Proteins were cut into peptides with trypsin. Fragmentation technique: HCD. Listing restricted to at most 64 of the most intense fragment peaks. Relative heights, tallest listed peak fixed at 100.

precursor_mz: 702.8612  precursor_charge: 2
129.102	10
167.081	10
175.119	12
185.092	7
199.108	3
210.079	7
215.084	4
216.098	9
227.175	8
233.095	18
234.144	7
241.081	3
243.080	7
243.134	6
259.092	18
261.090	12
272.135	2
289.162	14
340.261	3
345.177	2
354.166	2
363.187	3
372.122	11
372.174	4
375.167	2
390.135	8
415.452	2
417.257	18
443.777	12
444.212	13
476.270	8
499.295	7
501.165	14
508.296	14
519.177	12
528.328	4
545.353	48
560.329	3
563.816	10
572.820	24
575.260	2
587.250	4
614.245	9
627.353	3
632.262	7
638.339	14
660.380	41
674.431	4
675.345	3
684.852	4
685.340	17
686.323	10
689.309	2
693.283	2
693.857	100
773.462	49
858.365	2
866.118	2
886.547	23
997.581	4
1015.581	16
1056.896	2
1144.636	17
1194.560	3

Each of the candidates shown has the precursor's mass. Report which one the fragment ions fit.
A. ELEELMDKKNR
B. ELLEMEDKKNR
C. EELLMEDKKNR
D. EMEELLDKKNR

Pick D, EMEELLDKKNR. Match counts for b and y ions: 8 for A, 7 for B, 8 for C and 17 for D.

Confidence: high, 99%
Ion assignments:
175.119	y1
227.175	LL internal
233.095	a2
241.081	EE-H2O internal
243.080	b2-H2O
243.134	EL internal
259.092	EE internal
261.090	b2
272.135	y2-NH3
289.162	y2
354.166	EEL-H2O internal
372.122	b3-H2O
372.174	EEL internal
390.135	b3
417.257	y3
443.777	y7++
499.295	y8-H2O++
501.165	b4-H2O
508.296	y8++
519.177	b4
528.328	y4-NH3
545.353	y4
563.816	y9-H2O++
572.820	y9++
614.245	b5-H2O
632.262	b5
638.339	y10++
660.380	y5
693.857	precursor-H2O++
773.462	y6
886.547	y7
997.581	y8-H2O
1015.581	y8
1144.636	y9